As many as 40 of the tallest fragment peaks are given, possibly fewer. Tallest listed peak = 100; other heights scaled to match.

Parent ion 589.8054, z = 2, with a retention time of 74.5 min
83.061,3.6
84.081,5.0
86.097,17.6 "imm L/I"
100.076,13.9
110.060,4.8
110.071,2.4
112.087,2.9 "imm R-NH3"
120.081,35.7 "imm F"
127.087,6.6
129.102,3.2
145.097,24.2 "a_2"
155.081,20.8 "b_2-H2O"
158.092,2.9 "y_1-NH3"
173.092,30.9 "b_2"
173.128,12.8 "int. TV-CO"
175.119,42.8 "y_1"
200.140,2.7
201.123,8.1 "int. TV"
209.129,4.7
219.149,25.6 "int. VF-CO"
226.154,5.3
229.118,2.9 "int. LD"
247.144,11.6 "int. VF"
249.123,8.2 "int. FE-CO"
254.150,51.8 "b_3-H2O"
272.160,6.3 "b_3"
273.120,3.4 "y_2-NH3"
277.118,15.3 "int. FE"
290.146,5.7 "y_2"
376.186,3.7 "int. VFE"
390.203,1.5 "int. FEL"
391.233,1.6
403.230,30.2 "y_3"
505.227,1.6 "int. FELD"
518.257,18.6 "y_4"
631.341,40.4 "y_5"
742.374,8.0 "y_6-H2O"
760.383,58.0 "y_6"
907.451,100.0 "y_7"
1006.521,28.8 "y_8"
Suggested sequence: ATVFELDLDR
Reliability: very high
Alternative assignments: none
Elemental formula: C52H83N13O18 | Precursor error: -1.4 ppm | Bonds covered: 8 of 9 | Source protein: Phenylalanine--tRNA ligase beta subunit (pheT, A0AAJ5VDG8) | Precursor neutral mass: 1177.596 Da | Residues whose order the peaks leave open: A1-T2

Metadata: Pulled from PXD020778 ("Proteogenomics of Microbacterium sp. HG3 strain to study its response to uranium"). organism=Microbacterium sp. Sample details: strain: HG3. Digestion of the proteins employed trypsin. Instrument of acquisition: Q Exactive HF.